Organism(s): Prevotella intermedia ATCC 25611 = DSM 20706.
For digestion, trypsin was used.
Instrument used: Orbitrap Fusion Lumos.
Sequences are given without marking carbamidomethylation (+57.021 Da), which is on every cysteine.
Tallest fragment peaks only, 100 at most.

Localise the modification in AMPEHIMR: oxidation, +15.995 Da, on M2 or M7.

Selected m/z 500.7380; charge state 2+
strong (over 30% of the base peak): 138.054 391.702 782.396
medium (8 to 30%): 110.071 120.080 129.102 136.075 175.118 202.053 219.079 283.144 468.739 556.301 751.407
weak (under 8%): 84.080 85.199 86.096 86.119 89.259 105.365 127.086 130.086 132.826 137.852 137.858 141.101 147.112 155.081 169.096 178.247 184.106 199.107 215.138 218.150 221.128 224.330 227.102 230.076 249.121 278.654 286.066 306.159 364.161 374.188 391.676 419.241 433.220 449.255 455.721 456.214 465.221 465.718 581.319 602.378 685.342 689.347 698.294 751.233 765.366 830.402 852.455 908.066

The position is M2, as in AM[+15.9949]PEHIMR. ion(s): y6^2+ at 391.702, y4 at 556.301 and y6 at 782.396 | fits: M2 | does not fit: M7.

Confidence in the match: almost certain
Explained peaks:
* 86.096 = L/I immonium
* 110.071 = H immonium
* 155.081 = b2-64
* 175.118 = y1
* 199.107 = internal-PE-28
* 219.079 = b2
* 227.102 = internal-PE
* 278.654 = y4^2+
* 306.159 = y2
* 364.161 = internal-PEH
* 391.702 = y6^2+
* 419.241 = y3
* 433.220 = y7-64^2+
* 456.214 = y7-18^2+
* 465.221 = y7^2+
* 465.718 = y7^2+ M+1
* 468.739 = precursor-64^2+
* 556.301 = y4
* 685.342 = y5
* 765.366 = y6-17
* 782.396 = y6